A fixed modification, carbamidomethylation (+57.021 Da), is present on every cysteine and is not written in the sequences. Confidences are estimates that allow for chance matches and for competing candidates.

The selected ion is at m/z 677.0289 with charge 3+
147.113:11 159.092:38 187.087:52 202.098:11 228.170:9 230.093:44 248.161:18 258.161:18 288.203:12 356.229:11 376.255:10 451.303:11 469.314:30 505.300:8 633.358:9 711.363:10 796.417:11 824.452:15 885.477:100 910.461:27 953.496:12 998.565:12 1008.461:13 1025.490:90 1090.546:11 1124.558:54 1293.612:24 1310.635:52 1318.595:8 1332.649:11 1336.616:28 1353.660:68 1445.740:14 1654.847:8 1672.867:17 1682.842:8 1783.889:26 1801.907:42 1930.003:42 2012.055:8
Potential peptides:
- VKENLLANGHELSNYVTK | 0.99
Mods: none
Chemical formula: C89H145N25O29
Calculated mass: 2028.0640 Da
Precursor mass error: +0.4 ppm
Bonds covered: 12 of 17
Residues the ladder does not order: N4-L5, A7-G9, S13-Y15
Annotation: y_1 = 147.11, b_2 = 228.17, y_2 = 248.16, y_6 = 711.36, y_7 = 824.45, y_8 = 953.50, y_9 = 1090.55, y_12 = 1332.65, y_13 = 1445.74, y_15-H2O = 1654.85, y_15 = 1672.87, b_15 = 1682.84, y_16-H2O = 1783.89, y_16 = 1801.91, y_17 = 1930.00

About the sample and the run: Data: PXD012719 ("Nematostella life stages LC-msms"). The specimen is from Nematostella vectensis. The proteins underwent trypsin digestion. Tandem mass spectra were obtained on Q Exactive. These are deconvoluted peaks, so an ion of higher charge, the precursor included, can appear at its 1+ m/z.